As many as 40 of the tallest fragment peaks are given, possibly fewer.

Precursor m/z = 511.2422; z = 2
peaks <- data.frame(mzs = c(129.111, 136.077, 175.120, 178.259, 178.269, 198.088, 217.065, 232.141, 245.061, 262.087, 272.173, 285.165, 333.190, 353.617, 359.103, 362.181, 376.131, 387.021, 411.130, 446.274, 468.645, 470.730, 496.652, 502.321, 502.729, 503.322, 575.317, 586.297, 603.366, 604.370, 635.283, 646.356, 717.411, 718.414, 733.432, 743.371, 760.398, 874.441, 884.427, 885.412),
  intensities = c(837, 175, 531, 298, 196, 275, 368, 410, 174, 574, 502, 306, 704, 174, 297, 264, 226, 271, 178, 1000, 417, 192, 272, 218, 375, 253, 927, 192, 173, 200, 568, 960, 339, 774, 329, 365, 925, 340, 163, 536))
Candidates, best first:
1) M[Oxidation]NNAELTGR, probability 99%
Intensity explained: 50% | Bond coverage: 8 of 8 | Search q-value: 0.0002 | Protein's organism: Rhizobium etli | Precursor neutral mass: 1020.470 Da
Fragment ions: 175.120 y1; 198.088 b2-CH4SO; 232.141 y2; 245.061 b2-NH3; 262.087 b2; 333.190 y3; 359.103 b3-NH3; 376.131 b3; 446.274 y4; 502.729 p-NH3 2+; 575.317 y5; 646.356 y6; 743.371 y7-NH3; 760.398 y7; 874.441 y8

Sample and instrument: The sample material stems from Rhizobium etli CFN 42. Proteins were digested with trypsin. Setup: LTQ, HCD.